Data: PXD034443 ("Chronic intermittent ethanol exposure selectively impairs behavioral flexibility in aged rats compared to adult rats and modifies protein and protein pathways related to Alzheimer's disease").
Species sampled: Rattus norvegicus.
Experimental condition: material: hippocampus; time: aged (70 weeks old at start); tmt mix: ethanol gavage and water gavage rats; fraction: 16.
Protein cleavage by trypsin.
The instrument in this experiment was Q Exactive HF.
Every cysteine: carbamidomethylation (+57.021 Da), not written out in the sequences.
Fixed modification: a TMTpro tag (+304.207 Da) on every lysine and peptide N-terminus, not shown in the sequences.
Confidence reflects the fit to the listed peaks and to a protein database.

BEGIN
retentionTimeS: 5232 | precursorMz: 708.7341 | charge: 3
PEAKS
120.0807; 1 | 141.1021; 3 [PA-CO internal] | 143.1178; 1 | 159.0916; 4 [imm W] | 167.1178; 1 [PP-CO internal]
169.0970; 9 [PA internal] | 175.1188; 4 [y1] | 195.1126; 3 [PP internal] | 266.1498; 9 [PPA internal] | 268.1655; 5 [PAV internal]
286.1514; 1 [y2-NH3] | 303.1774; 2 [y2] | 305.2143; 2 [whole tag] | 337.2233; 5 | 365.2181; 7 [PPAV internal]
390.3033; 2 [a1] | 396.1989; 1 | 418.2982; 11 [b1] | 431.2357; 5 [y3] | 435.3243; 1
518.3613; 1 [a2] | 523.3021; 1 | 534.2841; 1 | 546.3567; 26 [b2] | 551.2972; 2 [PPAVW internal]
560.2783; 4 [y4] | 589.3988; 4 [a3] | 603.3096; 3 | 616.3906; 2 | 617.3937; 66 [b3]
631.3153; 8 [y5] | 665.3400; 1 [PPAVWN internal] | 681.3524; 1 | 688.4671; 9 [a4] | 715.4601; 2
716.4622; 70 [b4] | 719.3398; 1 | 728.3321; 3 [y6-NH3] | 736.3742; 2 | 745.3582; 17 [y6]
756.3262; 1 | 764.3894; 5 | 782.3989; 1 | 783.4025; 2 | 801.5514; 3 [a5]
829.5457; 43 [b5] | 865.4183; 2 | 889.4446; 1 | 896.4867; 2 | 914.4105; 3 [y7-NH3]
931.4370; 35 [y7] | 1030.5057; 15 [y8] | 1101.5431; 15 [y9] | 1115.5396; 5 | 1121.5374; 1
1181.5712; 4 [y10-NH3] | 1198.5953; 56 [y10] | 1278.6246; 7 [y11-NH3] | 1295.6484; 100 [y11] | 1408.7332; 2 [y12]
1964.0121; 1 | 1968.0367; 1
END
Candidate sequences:
- LQAVLPPAVWNAEQQR	99%
Monoisotopic mass: 2123.1812 Da
Error: -0.3 ppm
Observed mass: 2123.180 Da
Residues whose order the peaks leave open: none